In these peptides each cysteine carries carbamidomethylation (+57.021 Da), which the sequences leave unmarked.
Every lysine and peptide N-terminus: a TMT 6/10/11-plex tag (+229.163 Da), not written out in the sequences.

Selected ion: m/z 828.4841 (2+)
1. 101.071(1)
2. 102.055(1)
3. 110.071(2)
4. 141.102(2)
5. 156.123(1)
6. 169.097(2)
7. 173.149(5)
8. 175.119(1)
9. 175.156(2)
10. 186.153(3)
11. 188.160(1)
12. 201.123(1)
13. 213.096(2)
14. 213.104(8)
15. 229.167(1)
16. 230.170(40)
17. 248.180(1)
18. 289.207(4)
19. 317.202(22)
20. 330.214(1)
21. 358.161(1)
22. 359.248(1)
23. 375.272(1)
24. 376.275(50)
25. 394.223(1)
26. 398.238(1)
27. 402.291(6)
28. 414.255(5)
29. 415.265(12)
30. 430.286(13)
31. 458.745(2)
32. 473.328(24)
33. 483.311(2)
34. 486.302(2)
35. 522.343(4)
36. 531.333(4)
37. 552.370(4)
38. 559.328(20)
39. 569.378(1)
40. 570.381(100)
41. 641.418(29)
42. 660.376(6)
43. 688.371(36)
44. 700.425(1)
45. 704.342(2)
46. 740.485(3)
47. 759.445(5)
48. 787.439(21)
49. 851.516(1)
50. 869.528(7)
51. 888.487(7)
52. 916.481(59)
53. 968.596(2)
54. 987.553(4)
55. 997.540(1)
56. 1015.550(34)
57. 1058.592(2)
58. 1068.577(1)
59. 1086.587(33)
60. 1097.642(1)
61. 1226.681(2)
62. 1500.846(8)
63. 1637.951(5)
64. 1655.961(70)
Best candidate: SIEEVEVAPPK
P(correct): 99%
Other possibilities: -
Formula: C69[13C]8H128N14[15N]2O23; Theoretical neutral mass: 1654.9547 Da; Bonds covered: 10 of 10; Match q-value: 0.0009; Order not fixed by the main ion series: none
Peak annotations: 570.38 -> y3, 1655.96 -> precursor, 916.48 -> b6, 376.28 -> y1, 230.17 -> cleaved tag, 688.37 -> b4, 1015.55 -> b7, 1086.59 -> b8, 641.42 -> y4, 473.33 -> y2, 317.20 -> b1, 787.44 -> b5, 559.33 -> b3, 430.29 -> b2, 888.49 -> a6, 869.53 -> y6, 660.38 -> a4, 402.29 -> a2, 759.45 -> a5, 987.55 -> a7, 289.21 -> a1, 531.33 -> a3, 552.37 -> y3-H2O, 740.49 -> y5, 1226.68 -> y9, 968.60 -> y7, 169.10 -> internal AP, 1058.59 -> a8, 141.10 -> internal AP-CO, 1068.58 -> b8-H2O, 102.06 -> Imm-E, 359.25 -> y1-NH3, 358.16 -> internal EEV, 851.52 -> y6-H2O, 997.54 -> b7-H2O, 1097.64 -> y8

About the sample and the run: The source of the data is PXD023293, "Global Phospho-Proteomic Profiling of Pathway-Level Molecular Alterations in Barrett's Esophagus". Sample organism: Homo sapiens. The sample: material: esophageal biopsy; multiplexed: Barrett's esophagus, paired adjacent normal and non-Barrett's control biopsies. Enzyme used for proteolysis: trypsin. Spectra were acquired on Q Exactive HF-X. The software merged each recognised isotope cluster into one peak at charge 1.